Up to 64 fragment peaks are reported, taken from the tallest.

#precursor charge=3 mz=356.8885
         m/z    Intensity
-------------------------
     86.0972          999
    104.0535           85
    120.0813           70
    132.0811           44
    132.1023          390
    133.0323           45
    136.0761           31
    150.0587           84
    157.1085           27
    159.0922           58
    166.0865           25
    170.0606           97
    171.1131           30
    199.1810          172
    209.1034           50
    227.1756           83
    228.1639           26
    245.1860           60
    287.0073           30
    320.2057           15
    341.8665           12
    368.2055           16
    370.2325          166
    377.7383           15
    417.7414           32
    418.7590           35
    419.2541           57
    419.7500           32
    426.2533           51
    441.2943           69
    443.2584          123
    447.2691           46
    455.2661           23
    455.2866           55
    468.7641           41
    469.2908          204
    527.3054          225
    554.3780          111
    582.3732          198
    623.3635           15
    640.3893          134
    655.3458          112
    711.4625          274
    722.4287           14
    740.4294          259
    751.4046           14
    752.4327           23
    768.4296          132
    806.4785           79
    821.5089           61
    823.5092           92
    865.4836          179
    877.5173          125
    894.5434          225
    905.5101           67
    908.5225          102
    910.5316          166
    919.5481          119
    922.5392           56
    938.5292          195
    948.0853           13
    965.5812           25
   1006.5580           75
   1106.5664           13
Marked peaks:
132.1023	y1 +L
527.3054	b4
640.3893	b5 +I
370.2325	b6++ +V
418.7590	b7++ +P
894.5434	y8-H2O
623.3635	b5-NH3
722.4287	b6-NH3
919.5481	b8-H2O
86.0972	L/I immonium
Best candidate: RVRDIVPTL
Conf.: high
Mods: none
Elemental formula: C47H85N15O13
Calculated monoisotopic mass: 1067.6451 Da
Backbone bonds with an ion: 5 of 8
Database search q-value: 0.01
Protein's organism: Homo sapiens

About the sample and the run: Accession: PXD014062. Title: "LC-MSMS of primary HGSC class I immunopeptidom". The sample is from Homo sapiens. Recorded for this sample: material: ovarian tumor tissue; clinical group: high-grade serous ovarian carcinoma; extract: MHC class I immunoprecipitated peptides (W6/32). The analysis was done without digesting the sample with a protease. The experiment used Q Exactive HF as its mass spectrometer.